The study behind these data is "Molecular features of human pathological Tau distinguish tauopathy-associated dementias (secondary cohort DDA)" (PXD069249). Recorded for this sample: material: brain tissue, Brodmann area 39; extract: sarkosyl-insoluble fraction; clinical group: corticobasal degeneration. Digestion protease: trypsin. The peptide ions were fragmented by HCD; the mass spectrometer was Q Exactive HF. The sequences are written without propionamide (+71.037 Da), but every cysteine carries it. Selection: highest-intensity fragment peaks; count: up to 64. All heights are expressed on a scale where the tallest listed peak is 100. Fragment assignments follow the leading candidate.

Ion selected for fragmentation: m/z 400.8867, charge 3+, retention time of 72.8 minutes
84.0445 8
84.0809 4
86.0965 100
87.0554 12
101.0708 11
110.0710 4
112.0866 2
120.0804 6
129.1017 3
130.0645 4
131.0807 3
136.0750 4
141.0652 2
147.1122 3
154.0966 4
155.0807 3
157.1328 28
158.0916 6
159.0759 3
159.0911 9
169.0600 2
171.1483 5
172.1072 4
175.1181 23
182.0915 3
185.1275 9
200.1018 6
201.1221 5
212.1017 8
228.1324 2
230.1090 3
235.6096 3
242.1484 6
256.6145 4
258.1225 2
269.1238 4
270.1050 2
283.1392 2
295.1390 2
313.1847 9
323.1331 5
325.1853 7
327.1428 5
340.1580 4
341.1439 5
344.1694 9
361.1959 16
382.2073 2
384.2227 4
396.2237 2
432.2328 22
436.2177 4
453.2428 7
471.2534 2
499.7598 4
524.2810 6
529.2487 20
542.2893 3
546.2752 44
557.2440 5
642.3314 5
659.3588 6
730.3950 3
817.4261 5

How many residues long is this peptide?
11 amino acid residues.

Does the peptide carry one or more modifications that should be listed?
Modifications to report: none.

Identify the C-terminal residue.
R, arginine.

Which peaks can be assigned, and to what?
175.1181  y(1) +R
361.1959  y(2) +W
432.2328  y(3) +A
546.2752  y(4) +N
659.3588  y(5) +L
730.3950  y(6) +A
817.4261  y(7) +S
185.1275  b(2) +AL
313.1847  b(3) +Q
384.2227  b(4) +A
471.2534  b(5) +S
542.2893  b(6) +A
158.0916  y(1)-NH3
344.1694  y(2)-NH3
529.2487  y(4)-NH3
642.3314  y(5)-NH3
436.2177  y(8)-NH3 2+
499.7598  y(9)-H2O 2+
453.2428  b(5)-H2O
524.2810  b(6)-H2O
157.1328  a(2)
131.0807  AS-CO internal
141.0652  AS-H2O internal
159.0759  AS internal
172.1072  QA-CO internal
200.1018  QA internal
228.1324  LN internal
242.1484  LQ internal
258.1225  AW internal
84.0445  immonium Q-NH3
86.0965  immonium L/I
87.0554  immonium N
101.0708  immonium Q
112.0866  immonium R-NH3
159.0911  immonium W

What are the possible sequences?
1) ALQASALNAWR [very high]

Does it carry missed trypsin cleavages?
No missed sites.